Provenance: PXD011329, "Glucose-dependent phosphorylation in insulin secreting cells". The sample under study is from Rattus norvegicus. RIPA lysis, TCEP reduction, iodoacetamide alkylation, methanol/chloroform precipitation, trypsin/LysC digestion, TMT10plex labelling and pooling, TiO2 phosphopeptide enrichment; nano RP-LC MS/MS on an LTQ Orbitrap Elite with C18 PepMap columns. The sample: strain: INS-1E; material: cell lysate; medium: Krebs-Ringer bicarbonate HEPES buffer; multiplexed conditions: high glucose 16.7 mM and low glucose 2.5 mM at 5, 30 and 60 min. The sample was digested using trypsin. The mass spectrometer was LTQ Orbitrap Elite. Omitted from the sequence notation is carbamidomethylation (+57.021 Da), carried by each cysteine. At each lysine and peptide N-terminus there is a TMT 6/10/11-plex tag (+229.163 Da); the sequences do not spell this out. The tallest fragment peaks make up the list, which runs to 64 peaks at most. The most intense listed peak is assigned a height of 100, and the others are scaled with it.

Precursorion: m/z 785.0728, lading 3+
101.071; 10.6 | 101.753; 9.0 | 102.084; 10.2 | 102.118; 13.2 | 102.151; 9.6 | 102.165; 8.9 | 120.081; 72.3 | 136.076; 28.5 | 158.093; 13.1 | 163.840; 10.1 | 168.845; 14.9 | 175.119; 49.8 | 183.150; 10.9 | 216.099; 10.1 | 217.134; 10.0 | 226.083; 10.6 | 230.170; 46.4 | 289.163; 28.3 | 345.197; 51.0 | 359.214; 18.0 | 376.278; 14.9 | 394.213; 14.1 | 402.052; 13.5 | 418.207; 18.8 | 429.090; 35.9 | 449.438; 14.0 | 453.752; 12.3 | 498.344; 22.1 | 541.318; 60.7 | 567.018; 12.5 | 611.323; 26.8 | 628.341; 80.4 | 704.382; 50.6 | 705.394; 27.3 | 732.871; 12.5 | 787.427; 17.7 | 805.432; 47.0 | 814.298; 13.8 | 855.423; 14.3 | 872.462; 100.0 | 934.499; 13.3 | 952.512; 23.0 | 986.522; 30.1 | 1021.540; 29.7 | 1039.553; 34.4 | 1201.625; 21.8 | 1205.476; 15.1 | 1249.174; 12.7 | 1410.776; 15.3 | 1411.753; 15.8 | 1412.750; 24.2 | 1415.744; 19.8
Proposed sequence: DPVYTFSISQNPFPIENR 99%
Chemical formula: C105[13C]4H162N25[15N]O32 | Calculated monoisotopic mass: 2352.1953 Da | Precursor error: +0.5 ppm | Backbone bonds with an ion: 9 of 17 | Protein: Nuclear protein localization protein 4 homolog (Nploc4, Q9ES54) | Organism: Rattus norvegicus | Residues whose order the peaks leave open: P2-V3, F6-N11, P12-F13, P14-I15
Fragment annotation: 175.119 y1+, 289.163 y2+, 418.207 y3+, 628.341 y5+, 872.462 y7+, 345.197 b1+, 541.318 b3+, 704.382 b4+, 805.432 b5+, 158.093 y1-NH3+, 611.323 y5-NH3+, 787.427 b5-H2O+, 934.499 b6-H2O+, 216.099 internal SQ, 101.071 imm. Q, 120.081 imm. F, 136.076 imm. Y, 230.170 whole tag